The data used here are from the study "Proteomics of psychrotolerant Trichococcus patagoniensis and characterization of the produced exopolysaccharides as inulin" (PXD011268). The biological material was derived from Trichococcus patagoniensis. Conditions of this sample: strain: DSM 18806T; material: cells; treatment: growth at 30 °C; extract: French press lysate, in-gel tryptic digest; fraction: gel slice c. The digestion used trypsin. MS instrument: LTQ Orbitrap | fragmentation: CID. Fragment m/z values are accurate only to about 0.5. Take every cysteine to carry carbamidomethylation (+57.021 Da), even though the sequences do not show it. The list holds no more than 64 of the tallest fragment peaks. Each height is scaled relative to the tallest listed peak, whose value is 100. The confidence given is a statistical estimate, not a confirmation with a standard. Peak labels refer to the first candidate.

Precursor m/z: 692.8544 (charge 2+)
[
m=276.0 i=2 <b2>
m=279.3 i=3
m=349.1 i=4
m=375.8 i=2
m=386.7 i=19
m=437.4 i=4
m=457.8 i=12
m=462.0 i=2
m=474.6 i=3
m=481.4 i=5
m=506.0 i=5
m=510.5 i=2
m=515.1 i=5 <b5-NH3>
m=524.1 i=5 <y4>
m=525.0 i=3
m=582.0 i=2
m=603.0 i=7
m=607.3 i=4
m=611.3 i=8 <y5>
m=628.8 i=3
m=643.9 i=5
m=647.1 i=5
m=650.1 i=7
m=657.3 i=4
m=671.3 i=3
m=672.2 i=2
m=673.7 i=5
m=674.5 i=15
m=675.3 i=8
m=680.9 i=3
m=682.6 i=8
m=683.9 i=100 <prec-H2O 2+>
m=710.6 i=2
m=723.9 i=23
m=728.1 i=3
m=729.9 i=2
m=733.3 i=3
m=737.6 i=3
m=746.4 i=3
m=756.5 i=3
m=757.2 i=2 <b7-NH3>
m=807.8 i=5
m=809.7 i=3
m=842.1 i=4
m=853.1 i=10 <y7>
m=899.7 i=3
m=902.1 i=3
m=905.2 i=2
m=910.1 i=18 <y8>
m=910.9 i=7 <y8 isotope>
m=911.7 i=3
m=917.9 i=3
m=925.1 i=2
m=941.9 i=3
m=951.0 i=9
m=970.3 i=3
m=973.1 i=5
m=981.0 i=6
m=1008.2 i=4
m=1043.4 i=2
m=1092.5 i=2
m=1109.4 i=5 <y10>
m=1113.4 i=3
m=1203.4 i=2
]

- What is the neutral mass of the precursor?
  1383.694 Da. Working: subtract the proton mass 1.00728 from the m/z, then multiply by 2.

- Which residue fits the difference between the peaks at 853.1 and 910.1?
  The match is glycine (G): gap 57.0, residue mass 57.0.

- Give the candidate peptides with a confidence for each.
  QFQAGELSFMVK (very high)

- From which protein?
  Putative NBD/HSP70 family sugar kinase (C8U37_11286, A0A2T5IJ11), residues 149 to 160.

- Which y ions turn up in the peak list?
  y4, y5, y7, y8 and y10.